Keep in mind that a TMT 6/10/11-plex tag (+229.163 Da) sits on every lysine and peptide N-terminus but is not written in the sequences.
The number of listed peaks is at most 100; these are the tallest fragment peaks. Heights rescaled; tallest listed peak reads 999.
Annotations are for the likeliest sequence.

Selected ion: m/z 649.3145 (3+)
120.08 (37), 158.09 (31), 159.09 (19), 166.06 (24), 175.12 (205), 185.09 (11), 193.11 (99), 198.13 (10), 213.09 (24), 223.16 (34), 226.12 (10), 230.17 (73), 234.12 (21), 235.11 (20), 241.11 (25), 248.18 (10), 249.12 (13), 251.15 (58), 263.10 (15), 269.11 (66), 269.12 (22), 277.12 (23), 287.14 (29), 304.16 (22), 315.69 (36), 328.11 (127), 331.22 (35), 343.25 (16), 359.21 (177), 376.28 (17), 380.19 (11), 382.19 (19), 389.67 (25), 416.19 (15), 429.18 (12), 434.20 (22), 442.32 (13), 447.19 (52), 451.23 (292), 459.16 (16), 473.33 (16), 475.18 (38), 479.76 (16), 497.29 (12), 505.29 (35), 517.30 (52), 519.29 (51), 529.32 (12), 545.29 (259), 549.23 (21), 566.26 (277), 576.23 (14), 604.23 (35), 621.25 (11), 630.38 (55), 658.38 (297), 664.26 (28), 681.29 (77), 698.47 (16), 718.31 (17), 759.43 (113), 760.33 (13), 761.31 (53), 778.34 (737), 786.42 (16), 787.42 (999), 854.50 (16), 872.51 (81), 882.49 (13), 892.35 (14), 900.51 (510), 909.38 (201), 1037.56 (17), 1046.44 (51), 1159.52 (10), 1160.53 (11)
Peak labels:
m/z 120.08: imm F
m/z 158.09: y1-NH3
m/z 159.09: imm W
m/z 175.12: y1
m/z 185.09: internal-PD-CO
m/z 213.09: internal-PD
m/z 223.16: internal-LH-CO
m/z 226.12: y3 2+
m/z 230.17: intact tag
m/z 235.11: internal-DF-CO
m/z 241.11: internal-HM-CO
m/z 249.12: internal-FE-CO
m/z 251.15: internal-LH
m/z 263.10: internal-DF
m/z 269.11: internal-HM
m/z 277.12: internal-FE
m/z 287.14: y2-NH3
m/z 304.16: y2
m/z 328.11: internal-PDD
m/z 331.22: a1
m/z 359.21: b1
m/z 380.19: internal-ELH
m/z 382.19: internal-LHM
m/z 389.67: y6 2+
m/z 434.20: y3-NH3
m/z 451.23: y3
m/z 459.16: internal-MPDD
m/z 475.18: internal-PDDF
m/z 517.30: a2
m/z 519.29: b6 2+
m/z 545.29: b2
m/z 549.23: y4-NH3
m/z 566.26: y4
m/z 604.23: internal-PDDFE
m/z 630.38: a3
m/z 658.38: b3
m/z 664.26: y5-NH3
m/z 681.29: y5
m/z 759.43: a4
m/z 760.33: y6-H2O
m/z 761.31: y6-NH3
m/z 778.34: y6
m/z 787.42: b4
m/z 872.51: a5
m/z 882.49: b5-H2O
m/z 892.35: y7-NH3
m/z 900.51: b5
m/z 909.38: y7
m/z 1037.56: b6
m/z 1046.44: y8
m/z 1159.52: y9
m/z 1160.53: y9 13C
Sequences that fit:
#1 EWLELHMPDDFER (confidence 99%)
Theoretical neutral mass: 1944.9243 Da | Share of listed intensity explained: 91% | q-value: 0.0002 | Protein match: Density-regulated protein homolog (DENR, Q9VX98) | Taxon: Drosophila melanogaster | Order taken from the database: none

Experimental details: The sample was taken from Drosophila melanogaster. Recorded for this sample: run type: fraction series; strain: w1118; material: thorax (skeletal muscle), male; mixed conditions: age 1 week and 8 weeks; fraction: 15. The digest was prepared with trypsin. The instrument in this experiment was Orbitrap Fusion; ions were fragmented by HCD.